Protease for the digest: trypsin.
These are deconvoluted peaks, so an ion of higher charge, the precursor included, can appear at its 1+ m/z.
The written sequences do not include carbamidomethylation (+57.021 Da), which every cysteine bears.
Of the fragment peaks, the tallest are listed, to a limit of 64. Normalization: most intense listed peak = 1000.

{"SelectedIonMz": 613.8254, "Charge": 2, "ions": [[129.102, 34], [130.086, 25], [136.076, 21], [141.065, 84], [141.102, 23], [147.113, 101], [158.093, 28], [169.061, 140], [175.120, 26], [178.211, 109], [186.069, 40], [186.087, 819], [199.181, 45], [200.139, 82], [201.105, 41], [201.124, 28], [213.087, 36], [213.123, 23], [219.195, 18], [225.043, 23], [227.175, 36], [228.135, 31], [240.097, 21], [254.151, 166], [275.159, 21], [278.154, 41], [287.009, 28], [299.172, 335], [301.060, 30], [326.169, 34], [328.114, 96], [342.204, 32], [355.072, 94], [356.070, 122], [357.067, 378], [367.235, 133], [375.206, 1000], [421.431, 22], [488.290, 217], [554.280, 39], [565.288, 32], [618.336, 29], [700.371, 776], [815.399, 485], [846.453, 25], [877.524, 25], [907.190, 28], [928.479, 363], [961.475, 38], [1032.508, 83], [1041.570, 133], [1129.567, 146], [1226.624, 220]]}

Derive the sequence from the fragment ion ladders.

Precursor (2+) at m/z 613.8254: neutral mass 1225.636 Da.

y ladder, read from the C-terminal end, beginning with water plus a proton (19.018):
y1 147.113: +128.095 = K
y2 278.154: +131.041 = M
y3 375.206: +97.052 = P
y4 488.290: +113.084 = L/I
y6 700.371: +212.081 = maybe D + P; order not shown
y7 815.399: +115.028 = D
y8 928.479: +113.080 = L/I
y9 1041.570: +113.091 = L/I
Between the last y ion and the whole peptide (MH+): 185.07 = maybe A + N, or G + Q; order not shown

We read the b series from the N-terminus, starting from a proton (1.007):
b2 186.087: +185.080 = maybe A + N, or G + Q; order not shown
b3 299.172: +113.085 = L/I

Result: <gap 185.080>LLD<gap 212.081>LPMK, incomplete where a mass is shown. L is written for L/I.

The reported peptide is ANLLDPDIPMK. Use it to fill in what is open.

185.080 Da is AN, whose residues add up to 185.080.
212.081 Da is PD, whose residues add up to 212.080.
The peptide's calculated mass is 1225.638 Da.

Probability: 99%
Explained peaks:
129.102 → y1-H2O
130.086 → y1-NH3
147.113 → y1
158.093 → a2
169.061 → b2-NH3
186.087 → b2
199.181 → internal-LL-CO
200.139 → internal-NL-CO
213.087 → internal-DP
227.175 → internal-LL
228.135 → internal-NL
278.154 → y2
299.172 → b3
326.169 → internal-LDP
328.114 → internal-DPD
342.204 → internal-LLD
375.206 → y3
488.290 → y4
700.371 → y6
815.399 → y7
928.479 → y8
1041.570 → y9